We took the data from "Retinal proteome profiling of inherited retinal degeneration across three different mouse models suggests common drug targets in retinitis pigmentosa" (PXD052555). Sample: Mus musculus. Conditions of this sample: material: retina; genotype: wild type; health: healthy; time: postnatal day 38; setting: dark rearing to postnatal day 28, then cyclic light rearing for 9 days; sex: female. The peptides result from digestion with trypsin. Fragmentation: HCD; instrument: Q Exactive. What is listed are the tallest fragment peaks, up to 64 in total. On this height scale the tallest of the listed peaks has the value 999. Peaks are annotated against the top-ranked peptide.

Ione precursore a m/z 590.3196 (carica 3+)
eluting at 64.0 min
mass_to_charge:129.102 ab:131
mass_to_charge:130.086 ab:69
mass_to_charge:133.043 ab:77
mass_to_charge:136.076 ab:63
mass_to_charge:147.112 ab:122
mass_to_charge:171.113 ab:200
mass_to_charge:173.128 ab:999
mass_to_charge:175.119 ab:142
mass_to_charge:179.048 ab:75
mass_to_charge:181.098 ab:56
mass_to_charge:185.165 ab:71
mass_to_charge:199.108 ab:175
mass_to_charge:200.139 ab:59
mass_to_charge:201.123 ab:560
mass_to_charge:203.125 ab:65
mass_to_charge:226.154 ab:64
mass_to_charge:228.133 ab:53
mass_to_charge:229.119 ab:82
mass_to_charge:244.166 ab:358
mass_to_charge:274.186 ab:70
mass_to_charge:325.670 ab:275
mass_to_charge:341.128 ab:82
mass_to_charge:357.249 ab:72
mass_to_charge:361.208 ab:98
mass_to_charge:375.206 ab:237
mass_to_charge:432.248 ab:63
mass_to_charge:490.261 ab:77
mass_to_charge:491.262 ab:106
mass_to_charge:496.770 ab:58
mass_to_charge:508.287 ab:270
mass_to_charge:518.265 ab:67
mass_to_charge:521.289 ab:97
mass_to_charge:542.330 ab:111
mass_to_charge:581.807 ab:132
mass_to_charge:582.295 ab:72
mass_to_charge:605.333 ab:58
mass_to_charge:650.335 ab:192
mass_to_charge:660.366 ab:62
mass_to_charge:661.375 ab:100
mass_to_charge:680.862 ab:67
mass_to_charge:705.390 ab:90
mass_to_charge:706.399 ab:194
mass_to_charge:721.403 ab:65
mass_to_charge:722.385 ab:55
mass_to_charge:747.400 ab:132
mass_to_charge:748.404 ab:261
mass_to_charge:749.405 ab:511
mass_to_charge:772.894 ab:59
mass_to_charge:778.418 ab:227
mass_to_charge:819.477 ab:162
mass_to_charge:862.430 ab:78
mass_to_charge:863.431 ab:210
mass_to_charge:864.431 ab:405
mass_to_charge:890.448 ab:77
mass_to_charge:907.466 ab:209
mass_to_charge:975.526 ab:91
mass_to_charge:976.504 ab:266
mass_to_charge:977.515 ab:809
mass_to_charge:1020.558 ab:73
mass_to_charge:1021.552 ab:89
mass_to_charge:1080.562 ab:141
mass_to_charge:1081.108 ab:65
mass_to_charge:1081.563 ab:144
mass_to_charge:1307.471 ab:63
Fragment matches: b6 749.405, b5++ 325.670, y4 508.287, b6++ 375.206, y7 778.418, y8 907.466, b5 650.335, y1 175.119, b10++ 581.807, y4-NH3 491.262, y6++ 361.208, b4 521.289, y8-NH3 890.448, y9 1020.558, y6 721.403, imm. Y 136.076, a2 200.139, b2 228.133
Assignment: NIRHEVLEGNVGYLR
ID confidence: 0.99
Not ruled out: n/a
PTMs: none
Matched intensity: 28%
Backbone bonds with an ion: 10 of 14
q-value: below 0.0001
Measured neutral mass: 1767.937 Da
Residues the ladder does not order: N1-I2, R3-H4, G12-L14